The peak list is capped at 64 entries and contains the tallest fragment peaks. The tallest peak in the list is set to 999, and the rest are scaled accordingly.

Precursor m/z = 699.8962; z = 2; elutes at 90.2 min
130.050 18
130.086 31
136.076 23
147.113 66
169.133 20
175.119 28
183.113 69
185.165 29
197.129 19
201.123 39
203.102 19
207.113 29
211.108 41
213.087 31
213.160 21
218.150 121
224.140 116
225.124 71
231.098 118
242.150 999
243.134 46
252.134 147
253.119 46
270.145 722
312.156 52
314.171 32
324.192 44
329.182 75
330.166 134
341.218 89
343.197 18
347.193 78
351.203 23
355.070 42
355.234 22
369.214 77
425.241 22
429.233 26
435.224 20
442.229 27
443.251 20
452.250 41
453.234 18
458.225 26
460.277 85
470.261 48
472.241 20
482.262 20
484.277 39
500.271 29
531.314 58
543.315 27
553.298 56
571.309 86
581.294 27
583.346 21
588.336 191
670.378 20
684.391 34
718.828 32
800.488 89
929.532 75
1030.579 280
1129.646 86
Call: (+42.01)-NLVTEVLGALEAK (near certain)
PTMs: acetylation on the N-terminus
Molecular formula: C62H107N15O21
Theoretical neutral mass: 1397.7766 Da
Intensity explained: 83%
Bonds covered: 10 of 12
Protein match: Receptor expression-enhancing protein 6 (REEP6, Q96HR9)
Species: Homo sapiens
Observed mass: 1397.778 Da
Order not fixed by the main ion series: N1-L2, V6-L7
Matched peaks:
y1-NH3	130.09
y1	147.11
int. LV-CO	185.17
y2-NH3	201.12
int. TE-CO	203.10
int. TE-H2O	213.09
int. LV	213.16
y2	218.15
int. LE-H2O	225.12
int. TE	231.10
a2	242.15
int. LE	243.13
b2-H2O	252.13
b2-NH3	253.12
b2	270.15
int. ALE	314.17
y3-H2O	329.18
y3-NH3	330.17
a3	341.22
y3	347.19
b3-H2O	351.20
int. LGAL	355.23
b3	369.21
int. VTEV	429.23
y4-NH3	443.25
b4-H2O	452.25
b4-NH3	453.23
y4	460.28
b4	470.26
y5	531.31
y6-NH3	571.31
b5-H2O	581.29
y6	588.34
y7-NH3	684.39
y8	800.49
y9	929.53
y10	1030.58
y11	1129.65

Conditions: This one is from Homo sapiens. Conditions of this sample: clinical group: histologically normal; time: fetal; material: ovary; extract: SDS-PAGE gel protein fractionation; method: gel fractionation, LTQ Orbitrap Velos; fraction: 22. Proteolytic enzyme: trypsin. Fragmentation = HCD.